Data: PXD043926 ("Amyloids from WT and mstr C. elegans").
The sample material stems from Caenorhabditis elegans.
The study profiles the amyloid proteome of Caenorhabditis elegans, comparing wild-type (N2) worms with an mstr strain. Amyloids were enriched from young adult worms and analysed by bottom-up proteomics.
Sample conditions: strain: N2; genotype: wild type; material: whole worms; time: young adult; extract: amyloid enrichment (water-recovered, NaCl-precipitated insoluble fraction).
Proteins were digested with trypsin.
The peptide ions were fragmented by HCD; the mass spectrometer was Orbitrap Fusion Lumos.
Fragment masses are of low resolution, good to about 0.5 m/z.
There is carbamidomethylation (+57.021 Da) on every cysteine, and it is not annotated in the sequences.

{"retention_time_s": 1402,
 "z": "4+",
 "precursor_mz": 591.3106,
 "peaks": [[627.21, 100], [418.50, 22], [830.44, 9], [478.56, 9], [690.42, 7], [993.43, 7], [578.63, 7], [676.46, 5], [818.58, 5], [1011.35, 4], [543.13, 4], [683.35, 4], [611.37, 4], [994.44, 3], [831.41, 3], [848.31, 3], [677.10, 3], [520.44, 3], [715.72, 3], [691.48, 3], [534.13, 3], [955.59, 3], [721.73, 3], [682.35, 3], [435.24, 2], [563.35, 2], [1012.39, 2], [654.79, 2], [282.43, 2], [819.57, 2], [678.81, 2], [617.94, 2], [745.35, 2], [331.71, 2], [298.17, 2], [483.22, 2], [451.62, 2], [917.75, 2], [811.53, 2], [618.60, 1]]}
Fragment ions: 520.44 -> y4, 690.42 -> y6 +VA, 818.58 -> y7 +K, 955.59 -> y8 +H, 478.56 -> y8++, 578.63 -> y10++ +AE, 627.21 -> y11++ +P, 418.50 -> y11+++, 676.46 -> y12++ +V, 848.31 -> b8, 1011.35 -> b9 +Y, 683.35 -> b7-H2O, 830.44 -> b8-H2O, 993.43 -> b9-H2O, 691.48 -> y6 M+1, 819.57 -> y7 M+1, 831.41 -> b8-H2O M+1, 1012.39 -> b9 M+1
Top hit: EAEAKGDFYVPAEHKVAFVVR
Reliability: confident, 99%
PTMs: none; Precursor error: +0.7 ppm; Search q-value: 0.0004; Source protein: Large ribosomal subunit protein uL30 (rpl-7, O01802); Location: 70-90; Protein's organism: Caenorhabditis elegans